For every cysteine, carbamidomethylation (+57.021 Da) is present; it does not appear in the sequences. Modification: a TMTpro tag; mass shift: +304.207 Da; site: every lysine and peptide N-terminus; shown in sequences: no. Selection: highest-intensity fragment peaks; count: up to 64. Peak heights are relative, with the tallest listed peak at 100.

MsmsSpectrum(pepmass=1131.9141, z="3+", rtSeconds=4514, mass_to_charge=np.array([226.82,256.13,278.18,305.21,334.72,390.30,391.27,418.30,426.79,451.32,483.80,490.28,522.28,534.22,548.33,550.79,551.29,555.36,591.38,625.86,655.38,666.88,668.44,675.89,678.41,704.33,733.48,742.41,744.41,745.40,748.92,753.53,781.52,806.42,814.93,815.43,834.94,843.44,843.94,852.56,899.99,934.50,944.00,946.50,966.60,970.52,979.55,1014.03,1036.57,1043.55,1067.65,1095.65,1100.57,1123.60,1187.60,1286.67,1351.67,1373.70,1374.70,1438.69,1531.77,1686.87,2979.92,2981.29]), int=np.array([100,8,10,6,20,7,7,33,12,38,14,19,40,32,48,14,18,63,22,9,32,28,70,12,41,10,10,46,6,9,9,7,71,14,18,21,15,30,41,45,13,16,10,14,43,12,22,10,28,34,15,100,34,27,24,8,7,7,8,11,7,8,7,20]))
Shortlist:
  LHLIANEPGTYDGISASYSGPGFSGM(ox)K (prob. 0.99)
PTMs: oxidation on M26
Intensity explained: 84%
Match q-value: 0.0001
Fragment ions:
y1 451.32
y3 655.38
y4 742.41
y6 946.50
y7 1043.55
y7(2+) 522.28
y8 1100.57
y8(2+) 550.79
y9 1187.60
b1 418.30
b2 555.36
b2(2+) 278.18
b3 668.44
b3(2+) 334.72
b4 781.52
b4(2+) 391.27
b5 852.56
b5(2+) 426.79
b6 966.60
b6(2+) 483.80
b7 1095.65
b7(2+) 548.33
b10(2+) 675.89
b12(2+) 814.93
b13(2+) 843.44
b14(2+) 899.99
y3-CH4SO 591.38
y4-CH4SO 678.41
y7-CH4SO 979.55
y7-CH4SO(2+) 490.28
y8-CH4SO 1036.57
y9-CH4SO 1123.60
y10-CH4SO 1286.67
y11-CH4SO 1373.70
y13-CH4SO 1531.77
b10-H2O(2+) 666.88
b12-NH3(2+) 806.42
b15-H2O(2+) 934.50
b17-NH3(2+) 1014.03
a1 390.30
a4 753.53
a7 1067.65
internal-PGT 256.13
internal-PGTYD 534.22
tag ion 305.21
y8(2+) iso1 551.29
b12(2+) iso1 815.43
b13(2+) iso1 843.94
y11-CH4SO iso1 1374.70

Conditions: Proteins were proteolysed with trypsin. Spectra were acquired on Orbitrap Fusion Lumos.